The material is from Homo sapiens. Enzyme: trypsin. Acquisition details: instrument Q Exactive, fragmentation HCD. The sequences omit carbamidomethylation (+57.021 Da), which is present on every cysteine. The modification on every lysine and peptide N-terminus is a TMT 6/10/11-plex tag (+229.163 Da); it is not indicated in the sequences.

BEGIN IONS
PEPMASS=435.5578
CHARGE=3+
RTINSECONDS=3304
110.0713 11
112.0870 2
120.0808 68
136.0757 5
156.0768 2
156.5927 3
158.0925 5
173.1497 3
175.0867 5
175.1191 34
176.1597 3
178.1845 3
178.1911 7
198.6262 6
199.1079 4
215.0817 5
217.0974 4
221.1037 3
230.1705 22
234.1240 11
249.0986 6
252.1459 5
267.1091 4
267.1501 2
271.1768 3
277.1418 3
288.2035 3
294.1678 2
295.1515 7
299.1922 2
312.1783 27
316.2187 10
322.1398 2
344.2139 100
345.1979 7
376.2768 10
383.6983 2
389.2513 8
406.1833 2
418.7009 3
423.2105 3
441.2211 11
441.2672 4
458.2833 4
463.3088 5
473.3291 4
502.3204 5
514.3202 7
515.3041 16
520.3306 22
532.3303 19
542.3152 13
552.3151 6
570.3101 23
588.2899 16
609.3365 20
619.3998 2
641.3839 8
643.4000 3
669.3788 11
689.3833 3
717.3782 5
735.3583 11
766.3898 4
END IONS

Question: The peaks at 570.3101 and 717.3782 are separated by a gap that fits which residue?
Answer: The interval measures 147.0681 and matches phenylalanine (F), residue mass 147.0684.

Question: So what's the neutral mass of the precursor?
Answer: Take the m/z, subtract 1.00728, multiply what remains by 3, and you get 1303.652 Da.

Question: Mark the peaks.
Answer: 344.2139 b1 | 120.0808 imm. F | 175.1191 y1 | 312.1783 y2 | 570.3101 b3 | 230.1705 cleaved tag | 588.2899 y4 | 542.3152 a3 | 110.0713 imm. H | 735.3583 y5 | 441.2211 y3 | 316.2187 a1 | 295.1515 y2-NH3 | 249.0986 internal EH-H2O | 158.0925 y1-NH3 | 717.3782 b4 | 441.2672 b2 | 267.1091 internal EH | 689.3833 a4 | 423.2105 y3-H2O | 156.5927 y2++ | 112.0870 imm. R-NH3 | 294.1678 y2-H2O

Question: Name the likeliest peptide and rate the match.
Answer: NPEFFEHR
Estimated probability: 99%

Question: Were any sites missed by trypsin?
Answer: There are none.